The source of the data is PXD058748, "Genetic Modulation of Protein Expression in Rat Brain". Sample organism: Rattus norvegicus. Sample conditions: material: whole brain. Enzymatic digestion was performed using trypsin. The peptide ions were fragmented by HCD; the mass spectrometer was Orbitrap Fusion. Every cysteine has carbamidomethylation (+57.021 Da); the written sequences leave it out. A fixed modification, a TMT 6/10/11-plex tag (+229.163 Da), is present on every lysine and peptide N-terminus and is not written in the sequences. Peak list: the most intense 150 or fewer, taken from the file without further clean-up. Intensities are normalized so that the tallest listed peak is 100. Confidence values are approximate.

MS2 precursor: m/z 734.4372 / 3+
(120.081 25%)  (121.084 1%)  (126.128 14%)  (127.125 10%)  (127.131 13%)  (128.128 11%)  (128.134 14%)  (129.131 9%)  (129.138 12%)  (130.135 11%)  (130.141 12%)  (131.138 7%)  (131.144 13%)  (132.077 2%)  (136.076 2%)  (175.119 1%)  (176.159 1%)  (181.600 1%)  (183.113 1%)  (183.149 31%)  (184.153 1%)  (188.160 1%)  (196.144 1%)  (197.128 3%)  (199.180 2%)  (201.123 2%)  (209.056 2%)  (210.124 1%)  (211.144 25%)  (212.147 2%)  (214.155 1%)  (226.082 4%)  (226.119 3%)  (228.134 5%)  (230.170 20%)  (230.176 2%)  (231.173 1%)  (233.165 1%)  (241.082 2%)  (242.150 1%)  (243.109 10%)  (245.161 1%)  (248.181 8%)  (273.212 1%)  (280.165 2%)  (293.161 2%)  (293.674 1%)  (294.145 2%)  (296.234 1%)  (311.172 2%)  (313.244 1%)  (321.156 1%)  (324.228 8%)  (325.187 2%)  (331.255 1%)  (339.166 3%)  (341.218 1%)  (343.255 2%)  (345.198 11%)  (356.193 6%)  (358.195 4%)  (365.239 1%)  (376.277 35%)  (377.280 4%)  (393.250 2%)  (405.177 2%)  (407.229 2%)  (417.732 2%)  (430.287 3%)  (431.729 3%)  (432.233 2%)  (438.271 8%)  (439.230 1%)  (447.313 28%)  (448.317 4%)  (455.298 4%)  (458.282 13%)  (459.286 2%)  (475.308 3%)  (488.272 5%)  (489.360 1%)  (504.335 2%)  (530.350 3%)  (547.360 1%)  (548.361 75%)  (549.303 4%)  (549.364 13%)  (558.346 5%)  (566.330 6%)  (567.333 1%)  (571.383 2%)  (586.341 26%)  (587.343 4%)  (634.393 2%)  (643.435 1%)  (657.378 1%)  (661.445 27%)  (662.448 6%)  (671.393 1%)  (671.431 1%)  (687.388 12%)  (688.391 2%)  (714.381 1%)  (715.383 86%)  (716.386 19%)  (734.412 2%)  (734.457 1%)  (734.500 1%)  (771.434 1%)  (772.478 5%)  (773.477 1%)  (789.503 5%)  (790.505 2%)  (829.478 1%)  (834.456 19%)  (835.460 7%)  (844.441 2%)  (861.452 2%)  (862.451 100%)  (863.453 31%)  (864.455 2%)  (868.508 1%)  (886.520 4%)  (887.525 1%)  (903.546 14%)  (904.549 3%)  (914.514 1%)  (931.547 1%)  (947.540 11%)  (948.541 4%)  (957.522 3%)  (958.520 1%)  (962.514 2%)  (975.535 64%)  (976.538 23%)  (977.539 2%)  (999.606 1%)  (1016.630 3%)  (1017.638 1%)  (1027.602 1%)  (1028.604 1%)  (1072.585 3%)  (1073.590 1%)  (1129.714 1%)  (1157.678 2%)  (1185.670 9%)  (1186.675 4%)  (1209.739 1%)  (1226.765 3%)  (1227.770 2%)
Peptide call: DLQEFIPLINQITAK
ID confidence: confident
Mods: only the fixed ones; Molecular formula: C96[13C]8H171N21[15N]2O28; Error: +1.1 ppm; Explained intensity: 89%; Bond coverage: 14 of 14; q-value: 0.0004; From protein: Exportin-T (Xpot, A0A8I5ZT11); Organism: Rattus norvegicus; Observed mass: 2200.290 Da
Assignments: F immonium at 120.081 | F immonium isotope at 121.084 | tag reporter at 126.128 | tag reporter at 127.125 | tag reporter at 127.131 | tag reporter at 128.128 | tag reporter at 128.134 | tag reporter at 129.131 | tag reporter at 129.138 | tag reporter at 130.135 | tag reporter at 130.141 | tag reporter at 131.138 | tag reporter at 131.144 | internal IP-CO at 183.149 | internal IP-CO isotope at 184.153 | internal IP at 211.144 | internal IP isotope at 212.147 | internal LQ-CO at 214.155 | internal IN at 228.134 | intact tag at 230.170 | intact tag isotope at 231.173 | internal LQ at 242.150 | internal NQ at 243.109 | internal IPL at 324.228 | internal LIN at 341.218 | b1 at 345.198 | internal INQ at 356.193 | y1 at 376.277 | y1 isotope at 377.280 | internal QEF at 405.177 | a2 at 430.287 | internal PLIN at 438.271 | y2 at 447.313 | y2 isotope at 448.317 | b2 at 458.282 | b2 isotope at 459.286 | y3-H2O at 530.350 | y3 at 548.361 | y3 isotope at 549.364 | a3 at 558.346 | internal PLINQ at 566.330 | internal PLINQ isotope at 567.333 | b3 at 586.341 | b3 isotope at 587.343 | y4-H2O at 643.435 | y4 at 661.445 | y4 isotope at 662.448 | a4 at 687.388 | a4 isotope at 688.391 | b4 at 715.383 | b4 isotope at 716.386 | y5-NH3 at 772.478 | y5-NH3 isotope at 773.477 | y5 at 789.503 | y5 isotope at 790.505 | a5 at 834.456 | a5 isotope at 835.460 | b5-H2O at 844.441 | b5 at 862.451 | b5 isotope at 863.453 | b5 2nd isotope at 864.455 | y6-NH3 at 886.520 | y6-NH3 isotope at 887.525 | y6 at 903.546 | y6 isotope at 904.549 | a6 at 947.540 | a6 isotope at 948.541 | b6-H2O at 957.522 | b6-H2O isotope at 958.520 | b6 at 975.535 | b6 isotope at 976.538 | b6 2nd isotope at 977.539 | y7-NH3 at 999.606 | y7 at 1016.630 | y7 isotope at 1017.638 | b7 at 1072.585 | b7 isotope at 1073.590 | y8 at 1129.714 | a8 at 1157.678 | b8 at 1185.670 | b8 isotope at 1186.675 | y9-NH3 at 1209.739 | y9 at 1226.765 | y9 isotope at 1227.770